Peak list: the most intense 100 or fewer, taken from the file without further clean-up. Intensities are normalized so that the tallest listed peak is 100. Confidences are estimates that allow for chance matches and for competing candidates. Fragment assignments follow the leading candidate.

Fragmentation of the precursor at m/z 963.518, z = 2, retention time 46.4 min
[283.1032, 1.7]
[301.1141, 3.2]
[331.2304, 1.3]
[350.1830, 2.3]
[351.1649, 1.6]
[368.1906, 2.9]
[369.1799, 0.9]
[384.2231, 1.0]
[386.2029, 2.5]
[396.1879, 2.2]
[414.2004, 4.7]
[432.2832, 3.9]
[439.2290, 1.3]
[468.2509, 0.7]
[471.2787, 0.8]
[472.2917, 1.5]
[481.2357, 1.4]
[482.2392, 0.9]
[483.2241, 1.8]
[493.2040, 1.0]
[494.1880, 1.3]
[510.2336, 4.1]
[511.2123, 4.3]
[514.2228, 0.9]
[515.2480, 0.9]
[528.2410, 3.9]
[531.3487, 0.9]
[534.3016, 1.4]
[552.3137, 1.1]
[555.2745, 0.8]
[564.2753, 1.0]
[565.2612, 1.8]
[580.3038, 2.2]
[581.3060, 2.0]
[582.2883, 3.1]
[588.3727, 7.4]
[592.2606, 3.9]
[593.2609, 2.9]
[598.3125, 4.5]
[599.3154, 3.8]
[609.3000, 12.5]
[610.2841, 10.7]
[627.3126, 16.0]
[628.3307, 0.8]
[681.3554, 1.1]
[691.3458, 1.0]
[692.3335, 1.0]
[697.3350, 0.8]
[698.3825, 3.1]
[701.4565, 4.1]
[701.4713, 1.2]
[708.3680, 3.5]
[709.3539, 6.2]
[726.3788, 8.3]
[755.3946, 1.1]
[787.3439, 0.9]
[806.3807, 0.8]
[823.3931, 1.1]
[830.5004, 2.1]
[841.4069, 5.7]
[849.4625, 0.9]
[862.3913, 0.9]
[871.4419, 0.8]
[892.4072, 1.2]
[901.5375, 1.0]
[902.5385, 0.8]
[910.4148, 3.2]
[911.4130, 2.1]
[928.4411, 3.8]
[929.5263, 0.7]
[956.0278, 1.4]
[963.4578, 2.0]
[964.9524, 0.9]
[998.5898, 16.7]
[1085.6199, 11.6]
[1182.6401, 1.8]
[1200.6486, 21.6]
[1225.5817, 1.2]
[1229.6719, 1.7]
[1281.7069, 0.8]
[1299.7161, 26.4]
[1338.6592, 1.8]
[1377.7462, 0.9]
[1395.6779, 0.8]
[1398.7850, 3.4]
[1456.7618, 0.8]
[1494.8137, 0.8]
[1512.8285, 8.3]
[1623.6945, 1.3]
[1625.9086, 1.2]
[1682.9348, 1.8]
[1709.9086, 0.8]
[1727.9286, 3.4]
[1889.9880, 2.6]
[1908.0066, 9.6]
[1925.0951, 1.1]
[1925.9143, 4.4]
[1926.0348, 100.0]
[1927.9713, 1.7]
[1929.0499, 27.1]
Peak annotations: 331.2304 y3 +IAK, 432.2832 y4 +T, 531.3487 y5 +V, 588.3727 y6 +G, 701.4565 y7 +I, 830.5004 y8 +E, 901.5375 y9 +A, 998.5898 y10 +P, 1085.6199 y11 +S, 1200.6486 y12 +D, 1299.7161 y13 +V, 1398.7850 y14 +V, 1512.8285 y15 +N, 1625.9086 y16 +I, 1682.9348 y17 +G, 301.1141 b3 +ENG, 414.2004 b4 +I, 528.2410 b5 +N, 627.3126 b6 +V, 726.3788 b7 +V, 841.4069 b8 +D, 928.4411 b9 +S, 1225.5817 b12 +PAE, 1338.6592 b13 +I, 1395.6779 b14 +G, 1182.6401 y12-H2O, 1281.7069 y13-H2O, 1494.8137 y15-H2O, 283.1032 b3-H2O, 396.1879 b4-H2O, 510.2336 b5-H2O, 511.2123 b5-NH3, 609.3000 b6-H2O, 610.2841 b6-NH3, 708.3680 b7-H2O, 709.3539 b7-NH3, 823.3931 b8-H2O, 386.2029 a4, 599.3154 a6, 698.3825 a7, 384.2231 int. GINV, 902.5385 y9 13C
Top candidate: ENGINVVDSPAEIGVTIAK 0.99
Modified residues: none | Monoisotopic mass: 1925.0106 Da

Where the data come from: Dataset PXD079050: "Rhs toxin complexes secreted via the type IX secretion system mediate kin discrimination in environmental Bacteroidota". Organism(s): Chryseobacterium nematophagum. Sample conditions: material: culture supernatant (secreted proteins); time: overnight culture; extract: TCA precipitation. Enzyme used for proteolysis: trypsin. Run on timsTOF HT.